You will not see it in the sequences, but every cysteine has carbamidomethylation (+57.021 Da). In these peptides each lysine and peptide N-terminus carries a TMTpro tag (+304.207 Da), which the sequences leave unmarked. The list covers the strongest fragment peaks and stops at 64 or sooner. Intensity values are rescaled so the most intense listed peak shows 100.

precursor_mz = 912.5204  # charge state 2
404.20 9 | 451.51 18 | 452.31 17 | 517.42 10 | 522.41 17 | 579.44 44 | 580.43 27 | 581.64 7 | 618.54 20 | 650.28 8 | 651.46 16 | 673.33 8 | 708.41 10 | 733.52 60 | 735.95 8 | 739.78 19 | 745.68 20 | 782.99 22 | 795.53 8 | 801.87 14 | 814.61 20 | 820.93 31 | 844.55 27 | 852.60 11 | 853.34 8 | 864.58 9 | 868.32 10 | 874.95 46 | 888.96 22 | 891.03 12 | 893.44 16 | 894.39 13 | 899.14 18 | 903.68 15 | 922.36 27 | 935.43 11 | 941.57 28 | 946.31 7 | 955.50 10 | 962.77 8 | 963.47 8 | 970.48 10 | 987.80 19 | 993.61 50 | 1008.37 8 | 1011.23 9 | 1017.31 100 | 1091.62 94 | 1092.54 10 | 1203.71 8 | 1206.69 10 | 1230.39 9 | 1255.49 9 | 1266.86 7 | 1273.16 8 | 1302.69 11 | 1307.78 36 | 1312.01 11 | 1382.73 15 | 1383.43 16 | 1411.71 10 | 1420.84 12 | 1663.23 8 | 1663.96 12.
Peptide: VLTDPAQSGEAK
Estimated confidence: confident
PTMs: only the fixed ones
Elemental formula: C67[13C]14H136N16[15N]4O26
Calculated mass: 1823.0286 Da
Cleavages seen: 9 of 11
Taxon: Streptomyces venezuelae
Order taken from the database: P5-Q7
Assignments:
ion	m/z
y1	451.51
y2	522.41
y3	651.46
y4	708.41
y5	795.53
y8	1091.62
y9	1206.69
y10	1307.78
y11	1420.84
b2	517.42
b3	618.54
b4	733.52
b10	1302.69
precursor-18(2+)	903.68
y8 iso1	1092.54

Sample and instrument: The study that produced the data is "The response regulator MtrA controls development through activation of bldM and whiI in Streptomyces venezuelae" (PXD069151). This one is from Streptomyces venezuelae. Conditions of this sample: strain: NRRL B-65442; material: mycelium from agar colonies; time: 5 days; mixed channels: wild type and mtrA deletion, each on MYM agar and R2YE agar; genome: NZ_CP018074.1. Peptides were produced with trypsin as the protease. Run on Orbitrap Eclipse, fragmented with CID. Expect fragment mass errors of up to 0.5 m/z.